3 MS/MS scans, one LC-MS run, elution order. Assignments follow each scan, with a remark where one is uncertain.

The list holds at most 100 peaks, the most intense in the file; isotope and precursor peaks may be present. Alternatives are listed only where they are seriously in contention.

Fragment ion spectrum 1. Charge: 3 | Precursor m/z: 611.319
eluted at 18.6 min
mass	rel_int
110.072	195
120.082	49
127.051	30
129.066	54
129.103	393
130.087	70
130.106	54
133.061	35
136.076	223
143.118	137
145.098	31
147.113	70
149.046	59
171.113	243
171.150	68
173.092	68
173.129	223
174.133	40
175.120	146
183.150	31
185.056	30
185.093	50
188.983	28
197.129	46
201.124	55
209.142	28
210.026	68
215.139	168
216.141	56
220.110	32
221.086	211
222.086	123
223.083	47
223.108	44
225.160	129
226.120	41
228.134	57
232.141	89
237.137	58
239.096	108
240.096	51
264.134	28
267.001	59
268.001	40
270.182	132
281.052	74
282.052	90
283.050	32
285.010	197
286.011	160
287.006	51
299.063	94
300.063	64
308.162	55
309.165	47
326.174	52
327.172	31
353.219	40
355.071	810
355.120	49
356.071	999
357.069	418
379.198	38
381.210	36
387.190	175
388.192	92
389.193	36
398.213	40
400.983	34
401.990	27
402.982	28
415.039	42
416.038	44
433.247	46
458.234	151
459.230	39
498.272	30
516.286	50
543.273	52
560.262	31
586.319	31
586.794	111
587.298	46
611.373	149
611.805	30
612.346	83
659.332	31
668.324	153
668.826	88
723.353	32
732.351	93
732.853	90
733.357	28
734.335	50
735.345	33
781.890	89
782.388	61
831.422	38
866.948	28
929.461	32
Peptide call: VAVVQYSGTGQQRPE(cam)R
Posterior probability: 0.70
Close rivals: anything else (prob. 0.30)
Neutral mass: 1830.935 Da
Fragment ions:
175.120 y1
458.234 y3
543.273 y9++
586.794 y10++
668.324 y11++
732.351 y12++
781.890 y13++
831.422 y14++
866.948 y15++
171.113 b2
270.182 b3
659.332 y11-H2O++
723.353 y12-H2O++
143.118 a2
136.076 imm Y
587.298 y10++ M+1
668.826 y11++ M+1
732.853 y12++ M+1
733.357 y12++ M+2
782.388 y13++ M+1

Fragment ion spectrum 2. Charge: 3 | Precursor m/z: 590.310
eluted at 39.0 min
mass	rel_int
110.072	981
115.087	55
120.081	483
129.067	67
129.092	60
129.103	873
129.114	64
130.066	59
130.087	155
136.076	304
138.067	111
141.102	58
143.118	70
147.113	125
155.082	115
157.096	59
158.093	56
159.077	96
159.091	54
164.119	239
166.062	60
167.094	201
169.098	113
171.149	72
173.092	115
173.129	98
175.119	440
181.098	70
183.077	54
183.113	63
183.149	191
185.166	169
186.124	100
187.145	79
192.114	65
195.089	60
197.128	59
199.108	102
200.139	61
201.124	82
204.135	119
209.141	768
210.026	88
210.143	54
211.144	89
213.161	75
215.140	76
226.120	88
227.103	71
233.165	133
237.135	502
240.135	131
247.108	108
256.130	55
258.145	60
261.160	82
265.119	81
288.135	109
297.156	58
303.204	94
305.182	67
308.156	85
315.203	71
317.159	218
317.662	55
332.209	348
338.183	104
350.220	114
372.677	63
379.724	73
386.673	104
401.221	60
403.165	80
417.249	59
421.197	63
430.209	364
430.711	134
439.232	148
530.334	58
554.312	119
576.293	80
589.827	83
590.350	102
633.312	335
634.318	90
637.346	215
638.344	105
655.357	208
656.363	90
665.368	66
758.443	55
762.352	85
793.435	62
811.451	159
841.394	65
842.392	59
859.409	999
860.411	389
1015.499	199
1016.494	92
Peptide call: HVLFGTVGVPEH(cam)TYR
Posterior probability: 0.75
Close rivals: anything else (prob. 0.25)
Neutral mass: 1767.908 Da
Fragment ions:
175.119 y1
338.183 y2
439.232 y3
633.312 y4
317.159 y4++
762.352 y5
859.409 y6
430.209 y6++
1015.499 y8
237.135 b2
350.220 b3
554.312 b5
655.357 b6
811.451 b8
158.093 y1-NH3
308.156 y4-H2O++
372.677 y5-H2O++
841.394 y6-H2O
332.209 b3-H2O
637.346 b6-H2O
793.435 b8-H2O
209.141 a2
129.103 VG-CO internal
157.096 VG internal
159.077 GT internal
173.129 TV-CO internal
183.113 TV-H2O internal
185.166 VL-CO internal
197.128 VP internal
199.108 PE-CO internal
201.124 TV internal
213.161 VL internal
227.103 PE internal
233.165 LF-CO internal
240.135 GTV-H2O internal
247.108 TY-H2O internal
258.145 GTV internal
261.160 LF internal
265.119 TY internal
417.249 VLFG internal
110.072 imm H
120.081 imm F
129.114 imm R
136.076 imm Y
210.143 a2 M+1
317.662 y4++ M+1
430.711 y6++ M+1
634.318 y4 M+1
638.344 b6-H2O M+1
656.363 b6 M+1
842.392 y6-H2O M+1
860.411 y6 M+1
1016.494 y8 M+1

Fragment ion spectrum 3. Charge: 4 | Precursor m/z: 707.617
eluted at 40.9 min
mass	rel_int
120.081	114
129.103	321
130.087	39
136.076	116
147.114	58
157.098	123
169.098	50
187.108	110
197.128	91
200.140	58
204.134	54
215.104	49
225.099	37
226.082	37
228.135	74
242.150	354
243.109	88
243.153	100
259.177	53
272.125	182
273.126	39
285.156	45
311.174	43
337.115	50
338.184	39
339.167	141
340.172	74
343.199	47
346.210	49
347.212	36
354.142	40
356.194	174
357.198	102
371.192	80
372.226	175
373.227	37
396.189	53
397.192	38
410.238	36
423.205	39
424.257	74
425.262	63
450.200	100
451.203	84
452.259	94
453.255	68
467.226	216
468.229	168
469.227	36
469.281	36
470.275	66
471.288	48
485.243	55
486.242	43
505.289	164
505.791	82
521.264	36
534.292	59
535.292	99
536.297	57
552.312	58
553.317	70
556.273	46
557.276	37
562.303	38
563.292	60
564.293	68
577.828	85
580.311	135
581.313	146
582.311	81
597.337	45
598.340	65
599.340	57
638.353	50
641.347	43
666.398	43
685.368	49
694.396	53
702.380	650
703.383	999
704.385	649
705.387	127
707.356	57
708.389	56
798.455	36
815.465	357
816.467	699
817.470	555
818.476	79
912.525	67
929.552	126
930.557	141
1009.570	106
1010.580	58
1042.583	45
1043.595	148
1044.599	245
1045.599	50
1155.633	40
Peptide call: GVDVVVGGHSNTFLYTGNPPSKEVPAGK as its M+1 isotope
Posterior probability: 0.85
Close rivals: anything else (prob. 0.15)
PTMs: none; Formula: C126H196N34O40; Calculated mass: 2825.4348 Da; Neutral mass: 2826.439 Da (M+1 peak); Order taken from the database: G1-V2, V5-Y15, T16-N18, S21-E23, P25-A26
Fragment ions:
147.114 y1
204.134 y2
372.226 y4
471.288 y5
815.465 y8
912.525 y9
1009.570 y10
505.289 y10++
641.347 y13++
157.098 b2
272.125 b3
371.192 b4
130.087 y1-NH3
187.108 y2-NH3
129.103 a2
343.199 a4
396.189 NPPS internal
410.238 PPSK internal
450.200 SNTF internal
638.353 PPSKEV internal
120.081 imm F
136.076 imm Y
273.126 b3 M+1
373.227 y4 M+1
505.791 y10++ M+1
816.467 y8 M+1
817.470 y8 M+2
818.476 y8 M+3
1010.580 y10 M+1

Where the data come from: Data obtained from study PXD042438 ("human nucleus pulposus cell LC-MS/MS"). Organism: Homo sapiens. Experimental condition: material: nucleus pulposus cells; extract: co-immunoprecipitate, SDS-PAGE in-gel digest. Proteolysis: trypsin. Note that the data were acquired on Q Exactive with HCD fragmentation.